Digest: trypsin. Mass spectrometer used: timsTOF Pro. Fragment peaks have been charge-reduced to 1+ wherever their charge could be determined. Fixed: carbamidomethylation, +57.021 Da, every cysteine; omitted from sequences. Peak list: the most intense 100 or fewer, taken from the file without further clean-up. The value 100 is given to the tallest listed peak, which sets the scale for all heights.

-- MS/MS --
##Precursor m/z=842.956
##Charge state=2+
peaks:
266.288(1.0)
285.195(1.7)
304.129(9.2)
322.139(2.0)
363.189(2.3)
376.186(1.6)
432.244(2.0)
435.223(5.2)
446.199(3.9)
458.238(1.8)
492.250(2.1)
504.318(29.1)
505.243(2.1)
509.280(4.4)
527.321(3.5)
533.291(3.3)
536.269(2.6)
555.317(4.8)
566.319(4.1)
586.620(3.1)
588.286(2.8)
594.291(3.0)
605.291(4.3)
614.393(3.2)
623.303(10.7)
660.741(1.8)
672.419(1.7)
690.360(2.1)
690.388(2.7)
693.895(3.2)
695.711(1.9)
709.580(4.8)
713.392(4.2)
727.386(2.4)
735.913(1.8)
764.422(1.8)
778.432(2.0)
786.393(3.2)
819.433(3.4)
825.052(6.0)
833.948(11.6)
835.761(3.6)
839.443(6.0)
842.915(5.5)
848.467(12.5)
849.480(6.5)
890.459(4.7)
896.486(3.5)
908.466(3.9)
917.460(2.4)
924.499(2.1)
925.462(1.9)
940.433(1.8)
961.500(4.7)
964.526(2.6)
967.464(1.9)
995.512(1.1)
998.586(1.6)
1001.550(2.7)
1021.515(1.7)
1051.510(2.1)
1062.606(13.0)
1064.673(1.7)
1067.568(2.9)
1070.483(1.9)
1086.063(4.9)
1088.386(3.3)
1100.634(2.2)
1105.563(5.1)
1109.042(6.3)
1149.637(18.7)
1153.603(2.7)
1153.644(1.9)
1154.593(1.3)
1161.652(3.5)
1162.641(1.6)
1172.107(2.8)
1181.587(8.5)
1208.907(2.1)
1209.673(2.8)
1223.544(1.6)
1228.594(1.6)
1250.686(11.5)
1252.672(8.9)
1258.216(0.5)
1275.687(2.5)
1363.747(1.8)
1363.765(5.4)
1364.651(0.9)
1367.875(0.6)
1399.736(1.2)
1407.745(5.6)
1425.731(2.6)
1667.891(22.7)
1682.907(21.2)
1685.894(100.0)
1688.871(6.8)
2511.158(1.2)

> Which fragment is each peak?
| m/z | ion |
|---|---|
| 504.318 | y(4) |
| 848.467 | y(7) +ACI |
| 1062.606 | y(8) +K(hib) |
| 1149.637 | y(9) +S |
| 1250.686 | y(10) +T |
| 1363.765 | y(11) +L |
| 322.139 | b(3) +GTY |
| 435.223 | b(4) +L |
| 536.269 | b(5) +T |
| 623.303 | b(6) +S |
| 908.466 | b(8) +K(hib)A |
| 1181.587 | b(10) +CI |
| 1425.731 | b(12) +PF |
| 566.319 | y(9)-18^2+ |
| 304.129 | b(3)-18 |
| 605.291 | b(6)-18 |
| 819.433 | b(7)-18 |
| 890.459 | b(8)-18 |
| 833.948 | p-18^2+ |

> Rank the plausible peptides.
GTYLTSK(hib)ACIPFLK (prob. 0.90)

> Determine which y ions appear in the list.
y4, y7, y8, y9, y10 and y11.

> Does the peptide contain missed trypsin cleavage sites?
None.